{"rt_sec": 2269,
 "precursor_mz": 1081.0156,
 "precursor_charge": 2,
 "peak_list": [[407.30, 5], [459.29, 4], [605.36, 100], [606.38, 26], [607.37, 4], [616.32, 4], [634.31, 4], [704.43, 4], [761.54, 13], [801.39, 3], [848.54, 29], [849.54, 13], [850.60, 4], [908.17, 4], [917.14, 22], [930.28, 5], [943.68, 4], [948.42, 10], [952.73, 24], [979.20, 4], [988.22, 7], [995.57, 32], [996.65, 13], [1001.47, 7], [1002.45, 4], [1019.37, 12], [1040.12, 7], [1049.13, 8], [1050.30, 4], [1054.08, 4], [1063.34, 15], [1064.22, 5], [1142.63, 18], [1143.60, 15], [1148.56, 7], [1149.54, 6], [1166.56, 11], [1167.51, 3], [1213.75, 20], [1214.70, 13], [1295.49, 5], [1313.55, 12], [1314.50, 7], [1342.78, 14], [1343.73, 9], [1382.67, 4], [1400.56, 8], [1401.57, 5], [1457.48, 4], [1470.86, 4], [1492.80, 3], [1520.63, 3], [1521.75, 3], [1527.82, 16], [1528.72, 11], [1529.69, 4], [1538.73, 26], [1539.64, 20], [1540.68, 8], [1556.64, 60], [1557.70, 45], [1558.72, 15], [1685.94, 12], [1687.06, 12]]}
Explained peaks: y3 +FIK = 407.30, y5 +PT = 605.36, y6 +V = 704.43, y7 +G = 761.54, y8 +S = 848.54, y9 +F = 995.57, y10 +F = 1142.63, y11 +A = 1213.75, y12 +E = 1342.78, y13 +Q = 1470.86, y14 +G = 1527.82, y16 +GT = 1685.94, y17^2 +M[Oxidation] = 917.14, y18^2 +A = 952.73, y19^2 +A = 988.22, b7 = 634.31, b10 +GQE = 948.42, b11 +A = 1019.37, b12 +F = 1166.56, b13 +F = 1313.55, b14 +S = 1400.56, b15 +G = 1457.48, b16 +V = 1556.64, b7-H2O = 616.32, b9-H2O = 801.39, b11-H2O = 1001.47, b12-H2O = 1148.56, b13-H2O = 1295.49, b14-H2O = 1382.67, b16-H2O = 1538.73, y5 isotope = 606.38, y8 isotope = 849.54, y9 isotope = 996.65, y10 isotope = 1143.60, b12 isotope = 1167.51, y11 isotope = 1214.70, b13 isotope = 1314.50, y12 isotope = 1343.73, b14 isotope = 1401.57, y14 isotope = 1528.72, b16 isotope = 1557.70, y16 isotope = 1687.06
Assignment: DAAAM[Oxidation]GTGQEAFFSGVPTFIK (0.99)
Mods: oxidation on M5 | Chemical formula: C97H145N23O31S | Precursor mass error: -1.4 ppm | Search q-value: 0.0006 | Residues the ladder does not order: D1-A2, G6-T7, P17-T18, F19-K21

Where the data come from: The biological material was derived from Mycobacterium tuberculosis variant bovis BCG. Conditions of this sample: strain: BCG; material: membrane vesicles; extract: SDS-PAGE in-gel tryptic digest. The protein sample was treated with trypsin for digestion. Recorded on LTQ Orbitrap Velos Pro. Fragments were measured at unit resolution, so match them within 0.5 m/z.